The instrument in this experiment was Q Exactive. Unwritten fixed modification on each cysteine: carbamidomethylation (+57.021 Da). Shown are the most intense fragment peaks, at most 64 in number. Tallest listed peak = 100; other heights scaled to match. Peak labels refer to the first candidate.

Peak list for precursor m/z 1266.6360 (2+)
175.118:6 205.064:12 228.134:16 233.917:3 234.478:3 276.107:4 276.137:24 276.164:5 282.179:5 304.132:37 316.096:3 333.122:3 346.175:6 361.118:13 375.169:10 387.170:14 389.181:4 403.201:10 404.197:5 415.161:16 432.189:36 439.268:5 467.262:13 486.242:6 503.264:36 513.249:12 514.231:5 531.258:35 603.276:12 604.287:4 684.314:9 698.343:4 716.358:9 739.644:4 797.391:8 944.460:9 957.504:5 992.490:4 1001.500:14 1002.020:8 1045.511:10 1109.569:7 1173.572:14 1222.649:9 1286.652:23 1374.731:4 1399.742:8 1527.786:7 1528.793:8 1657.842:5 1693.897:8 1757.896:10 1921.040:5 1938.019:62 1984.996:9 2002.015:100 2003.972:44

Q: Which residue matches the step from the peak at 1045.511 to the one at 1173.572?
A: The distance between the peaks is 128.061, which fits the residue mass of glutamine (Q), 128.059.

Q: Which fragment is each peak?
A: 175.12 -> y1, 276.16 -> y2, 684.31 -> y5, 797.39 -> y6, 944.46 -> y7, 1045.51 -> y8, 1173.57 -> y9, 1286.65 -> y10, 1399.74 -> y11, 1527.79 -> y12, 1757.90 -> y14, 2002.02 -> y16, 1001.50 -> y16^2+, 228.13 -> b2, 375.17 -> b3, 432.19 -> b4, 531.26 -> b5, 1109.57 -> y9-CH4SO, 1222.65 -> y10-CH4SO, 1693.90 -> y14-CH4SO, 1938.02 -> y16-CH4SO, 1985.00 -> y16-NH3, 992.49 -> y16-H2O^2+, 415.16 -> b4-NH3, 467.26 -> b5-CH4SO, 513.25 -> b5-H2O, 514.23 -> b5-NH3, 404.20 -> a4, 503.26 -> a5, 205.06 -> int. M[+15.9949]G, 304.13 -> int. M[+15.9949]GV, 333.12 -> int. QM[+15.9949]G, 346.18 -> int. PFT, 603.28 -> int. PFTEQ, 716.36 -> int. PFTEQI, 604.29 -> int. PFTEQ isotope, 1528.79 -> y12 isotope

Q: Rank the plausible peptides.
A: VQM[+15.9949]GVPFTEQIIQTFLNM[+15.9949]FTR (99%)

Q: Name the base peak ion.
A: It is y16 at m/z 2002.015: the last 16 residues (PFTEQIIQTFLNMFTR), charge 1+.

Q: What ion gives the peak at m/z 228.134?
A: m/z 228.134: b2, the first 2 residues (VQ), charge 1+.